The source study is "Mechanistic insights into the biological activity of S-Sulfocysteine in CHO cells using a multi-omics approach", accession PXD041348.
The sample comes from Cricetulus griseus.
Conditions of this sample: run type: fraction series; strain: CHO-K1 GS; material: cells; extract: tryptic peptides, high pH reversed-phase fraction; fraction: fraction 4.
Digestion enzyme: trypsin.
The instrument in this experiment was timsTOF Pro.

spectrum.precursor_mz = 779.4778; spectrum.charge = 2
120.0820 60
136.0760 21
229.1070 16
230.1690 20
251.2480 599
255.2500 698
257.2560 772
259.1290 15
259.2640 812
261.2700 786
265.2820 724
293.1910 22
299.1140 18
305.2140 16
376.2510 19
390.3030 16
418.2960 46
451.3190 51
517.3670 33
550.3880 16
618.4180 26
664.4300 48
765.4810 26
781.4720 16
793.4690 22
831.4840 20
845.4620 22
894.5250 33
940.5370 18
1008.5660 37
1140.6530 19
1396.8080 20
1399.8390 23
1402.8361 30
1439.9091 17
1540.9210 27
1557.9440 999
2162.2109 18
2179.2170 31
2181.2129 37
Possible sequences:
1) (tmtpro)-LVTFENVK(tmtpro) - highly likely
Elemental formula: C60[13C]14H122N12[15N]4O19 | Precursor mass error: -0.8 ppm | Explained intensity: 23% | Bond coverage: 7 of 7 | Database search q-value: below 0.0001 | Precursor neutral mass: 1556.941 Da
Matched peaks: 120.0820 is imm(F) | 305.2140 is cleaved tag | 390.3030 is a1 | 418.2960 is b1 | 451.3190 is y1 | 517.3670 is b2 | 550.3880 is y2 | 618.4180 is b3 | 664.4300 is y3 | 765.4810 is b4 | 793.4690 is y4 | 894.5250 is b5 | 940.5370 is y5 | 1008.5660 is b6 | 1140.6530 is y7 | 1557.9440 is prec